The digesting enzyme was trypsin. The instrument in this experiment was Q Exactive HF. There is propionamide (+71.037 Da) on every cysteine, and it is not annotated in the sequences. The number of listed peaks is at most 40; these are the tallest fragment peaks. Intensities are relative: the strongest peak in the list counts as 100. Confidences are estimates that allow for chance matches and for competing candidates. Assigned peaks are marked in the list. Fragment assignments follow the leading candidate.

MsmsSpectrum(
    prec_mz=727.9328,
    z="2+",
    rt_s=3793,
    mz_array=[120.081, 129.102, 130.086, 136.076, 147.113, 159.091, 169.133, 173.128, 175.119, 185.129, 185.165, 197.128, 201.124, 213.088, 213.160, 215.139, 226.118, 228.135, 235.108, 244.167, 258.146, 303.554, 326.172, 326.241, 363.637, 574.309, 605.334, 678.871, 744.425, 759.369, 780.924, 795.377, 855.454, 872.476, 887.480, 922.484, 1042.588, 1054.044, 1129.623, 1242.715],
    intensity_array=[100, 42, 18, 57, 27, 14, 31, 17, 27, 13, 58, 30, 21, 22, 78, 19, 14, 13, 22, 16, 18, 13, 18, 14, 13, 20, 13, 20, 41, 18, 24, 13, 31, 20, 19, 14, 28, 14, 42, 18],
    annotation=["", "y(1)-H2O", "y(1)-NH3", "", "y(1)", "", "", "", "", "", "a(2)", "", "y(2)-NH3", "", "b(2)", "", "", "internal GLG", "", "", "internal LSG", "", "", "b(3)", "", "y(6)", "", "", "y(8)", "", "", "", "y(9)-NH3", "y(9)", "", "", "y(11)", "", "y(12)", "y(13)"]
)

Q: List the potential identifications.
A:
* VLLSGLQGLGAEVAK, 0.99

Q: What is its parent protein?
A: Ubiquitin like modifier activating enzyme 7 (UBA7, F6Q4D3), residues 35 to 49.